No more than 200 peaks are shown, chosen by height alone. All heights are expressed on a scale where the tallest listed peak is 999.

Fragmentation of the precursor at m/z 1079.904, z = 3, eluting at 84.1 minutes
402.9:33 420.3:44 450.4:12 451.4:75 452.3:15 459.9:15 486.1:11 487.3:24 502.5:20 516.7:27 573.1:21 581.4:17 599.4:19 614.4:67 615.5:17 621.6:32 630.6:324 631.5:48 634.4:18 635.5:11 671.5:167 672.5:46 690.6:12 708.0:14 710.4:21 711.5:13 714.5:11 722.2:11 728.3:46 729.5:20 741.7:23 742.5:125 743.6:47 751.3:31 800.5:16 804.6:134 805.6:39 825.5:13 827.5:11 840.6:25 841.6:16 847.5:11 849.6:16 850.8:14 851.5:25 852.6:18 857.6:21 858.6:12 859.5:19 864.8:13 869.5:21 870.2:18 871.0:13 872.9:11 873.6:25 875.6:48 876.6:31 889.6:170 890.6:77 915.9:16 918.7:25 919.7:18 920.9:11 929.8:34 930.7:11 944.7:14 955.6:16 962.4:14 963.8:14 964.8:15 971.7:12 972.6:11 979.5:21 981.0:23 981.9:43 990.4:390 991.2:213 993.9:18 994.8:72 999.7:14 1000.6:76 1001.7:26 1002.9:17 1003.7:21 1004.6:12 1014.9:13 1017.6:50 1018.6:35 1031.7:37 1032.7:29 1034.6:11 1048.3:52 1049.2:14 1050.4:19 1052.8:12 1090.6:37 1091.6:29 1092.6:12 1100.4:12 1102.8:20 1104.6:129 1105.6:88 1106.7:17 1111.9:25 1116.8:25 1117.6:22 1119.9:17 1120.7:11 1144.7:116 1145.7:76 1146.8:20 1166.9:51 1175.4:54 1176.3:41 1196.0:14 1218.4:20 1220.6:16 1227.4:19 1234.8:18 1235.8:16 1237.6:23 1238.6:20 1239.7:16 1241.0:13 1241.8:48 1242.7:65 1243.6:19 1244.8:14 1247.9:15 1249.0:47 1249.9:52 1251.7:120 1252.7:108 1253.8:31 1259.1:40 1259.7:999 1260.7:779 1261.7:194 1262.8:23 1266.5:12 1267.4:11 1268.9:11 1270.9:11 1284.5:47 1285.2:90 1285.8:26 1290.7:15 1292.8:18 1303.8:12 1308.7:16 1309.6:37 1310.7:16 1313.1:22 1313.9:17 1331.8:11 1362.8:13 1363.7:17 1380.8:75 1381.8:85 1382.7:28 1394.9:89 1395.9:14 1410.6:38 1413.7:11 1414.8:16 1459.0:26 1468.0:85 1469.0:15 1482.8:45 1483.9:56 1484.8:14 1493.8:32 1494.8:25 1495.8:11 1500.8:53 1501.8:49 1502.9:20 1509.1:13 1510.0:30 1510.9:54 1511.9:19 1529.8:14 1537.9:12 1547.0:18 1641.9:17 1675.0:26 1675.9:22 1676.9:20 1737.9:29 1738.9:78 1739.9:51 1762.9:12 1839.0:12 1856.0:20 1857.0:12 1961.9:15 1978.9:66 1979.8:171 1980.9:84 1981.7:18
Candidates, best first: {"[iTRAQ8plex]-DRIDNLIDPGSPFLEFSQFAGYK[iTRAQ8plex]": 0.99}
Mods: an iTRAQ 8-plex tag on the N-terminus and an iTRAQ 8-plex tag on K23 | Elemental formula: C135[13C]14H225N35[15N]2O43 | Theoretical neutral mass: 3236.6967 Da | Cleavages seen: 16 of 22 | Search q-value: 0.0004 | Source protein: Methylcrotonoyl-CoA carboxylase beta chain, mitochondrial (Mccc2, Q5XIT9) | Position in protein: 85-107
Fragment ions: 451.4 [y1] | 614.4 [y2] | 671.5 [y3] | 742.5 [y4] | 889.6 [y5] | 1017.6 [y6] | 1104.6 [y7] | 1251.7 [y8] | 1380.8 [y9] | 1493.8 [y10] | 869.5 [y12^2] | 990.4 [y15^2] | 420.3 [b1] | 804.6 [b4] | 1031.7 [b6] | 1144.7 [b7] | 1259.7 [b8] | 630.6 [b8^2] | 1500.8 [b11] | 1000.6 [y6-NH3] | 1241.8 [b8-H2O] | 1242.7 [b8-NH3] | 1482.8 [b11-H2O] | 1483.9 [b11-NH3] | 1116.8 [a7] | 452.3 [y1+i] | 615.5 [y2+i] | 743.6 [y4+i] | 805.6 [b4+i] | 890.6 [y5+i] | 1001.7 [y6-NH3+i] | 1018.6 [y6+i] | 1032.7 [b6+i] | 1105.6 [y7+i] | 1145.7 [b7+i] | 1243.6 [b8-NH3+i] | 1252.7 [y8+i] | 1260.7 [b8+i] | 1484.8 [b11-NH3+i] | 1494.8 [y10+i] | 1501.8 [b11+i]

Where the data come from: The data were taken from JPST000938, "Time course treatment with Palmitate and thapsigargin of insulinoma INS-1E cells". Material from Rattus rattus was analysed. The sample: material: INS-1E insulinoma cells; strain: INS-1E. The digest was prepared with trypsin. Mass spectrometer: LTQ Orbitrap Velos. Fragmentation method: CID. Fragment masses are of low resolution, good to about 0.5 m/z.